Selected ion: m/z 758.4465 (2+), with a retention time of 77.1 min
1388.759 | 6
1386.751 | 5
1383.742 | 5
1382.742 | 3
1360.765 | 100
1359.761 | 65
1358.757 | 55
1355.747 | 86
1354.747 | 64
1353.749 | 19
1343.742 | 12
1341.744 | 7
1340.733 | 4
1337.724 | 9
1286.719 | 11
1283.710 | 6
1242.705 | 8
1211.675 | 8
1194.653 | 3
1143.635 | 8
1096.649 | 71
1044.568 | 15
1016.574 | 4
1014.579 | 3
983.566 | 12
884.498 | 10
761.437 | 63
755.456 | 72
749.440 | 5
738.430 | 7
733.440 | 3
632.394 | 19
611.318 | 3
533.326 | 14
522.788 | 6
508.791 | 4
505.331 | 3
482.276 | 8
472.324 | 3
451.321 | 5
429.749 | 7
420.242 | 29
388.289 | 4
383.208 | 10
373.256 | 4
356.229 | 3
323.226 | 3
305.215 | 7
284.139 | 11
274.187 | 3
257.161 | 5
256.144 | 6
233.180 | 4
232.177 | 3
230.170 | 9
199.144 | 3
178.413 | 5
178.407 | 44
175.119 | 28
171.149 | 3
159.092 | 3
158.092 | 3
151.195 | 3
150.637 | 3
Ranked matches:
#1 (+304.21)-DLVEPWVVVR (0.99)
Chemical formula: C65[13C]7H115N15[15N]2O18 | Calculated monoisotopic mass: 1514.8782 Da | Share of listed intensity explained: 41% | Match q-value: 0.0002 | Protein match: Ephrin type-B receptor 4 (EPHB4, P54760) | Location: 385-394 | Neutral mass: 1514.878 Da | Order not fixed by the main ion series: P5-W6
Fragment annotation:
175.119  y1
274.187  y2
373.256  y3
472.324  y4
755.456  y6
884.498  y7
983.566  y8
1096.649  y9
420.242  b1
533.326  b2
632.394  b3
761.437  b4
1044.568  b6
1143.635  b7
1242.705  b8
158.092  y1-NH3
257.161  y2-NH3
356.229  y3-NH3
738.430  y6-NH3
505.331  a2
733.440  a4
1016.574  a6
749.440  precursor-H2O++
383.208  internal-PWV
482.276  internal-PWVV
159.092  W immonium
305.215  cleaved tag

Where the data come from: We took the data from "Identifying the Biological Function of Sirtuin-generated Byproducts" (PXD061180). The sample originates from Homo sapiens. Recorded for this sample: strain: HCT116; material: cell lysate; extract: soluble fraction after 48-58 °C heat gradient; multiplexed treatments: water control, O-acetyl-ADP-ribose, ADP-ribose, nicotinamide, NAD, AMP (1 mM each). Peptides were produced with trypsin as the protease. The instrument was Orbitrap Fusion Lumos, and the fragmentation method was HCD.